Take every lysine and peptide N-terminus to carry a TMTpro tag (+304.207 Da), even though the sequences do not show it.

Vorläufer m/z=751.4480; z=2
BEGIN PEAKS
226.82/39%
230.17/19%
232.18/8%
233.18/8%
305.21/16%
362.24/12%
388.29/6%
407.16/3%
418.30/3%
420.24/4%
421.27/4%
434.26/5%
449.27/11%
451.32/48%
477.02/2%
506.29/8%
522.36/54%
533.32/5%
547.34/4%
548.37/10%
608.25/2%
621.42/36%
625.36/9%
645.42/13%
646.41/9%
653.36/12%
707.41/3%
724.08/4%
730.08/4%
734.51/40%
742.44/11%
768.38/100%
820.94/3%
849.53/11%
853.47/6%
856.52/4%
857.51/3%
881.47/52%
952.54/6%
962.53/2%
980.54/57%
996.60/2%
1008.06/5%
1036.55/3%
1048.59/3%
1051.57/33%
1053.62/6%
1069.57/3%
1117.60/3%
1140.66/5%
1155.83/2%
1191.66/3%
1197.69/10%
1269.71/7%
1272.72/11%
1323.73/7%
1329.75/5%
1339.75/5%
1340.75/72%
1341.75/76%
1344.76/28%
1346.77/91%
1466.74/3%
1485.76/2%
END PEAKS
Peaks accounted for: {"451.32": "y(1) +K", "522.36": "y(2) +A", "621.42": "y(3) +V", "734.51": "y(4) +I", "849.53": "y(5) +D", "996.60": "y(6) +F", "1053.62": "y(7) +G", "1140.66": "y(8) +S", "362.24": "b(1) +G", "449.27": "b(2) +S", "506.29": "b(3) +G", "653.36": "b(4) +F", "768.38": "b(5) +D", "881.47": "b(6) +I", "980.54": "b(7) +V", "1051.57": "b(8) +A", "962.53": "b(7)-H2O", "421.27": "a(2)", "625.36": "a(4)", "853.47": "a(6)", "952.54": "a(7)", "742.44": "precursor-H2O++", "407.16": "internal-SGFD", "305.21": "intact tag"}
Leading candidate: GSGFDIVAK
Est. probability: 99%
Modified residues: only the fixed ones; Formula: C56[13C]14H114N12[15N]4O19; Theoretical neutral mass: 1500.8797 Da; Explained intensity: 52%; Bond coverage: 8 of 8; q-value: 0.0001; Protein: Putative transcriptional regulator (Bd3465, Q6MHS5)
Likely interfering peptide: DLLPNPPK, 2+, precursor 751.47. Ions: b(2) 533.32, y(2) 548.37, y(3) 645.42, b(3) 646.41, y(5) 856.52, b(5) 857.51

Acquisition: Sample from Bdellovibrio bacteriovorus HD100. Recorded for this sample: strain: HD100 and K-12 MG1655; material: cell pellet; genotype: wild type; medium: Ca/HEPES buffer. Proteins were proteolysed with trypsin. Acquisition was done on Orbitrap Fusion Lumos.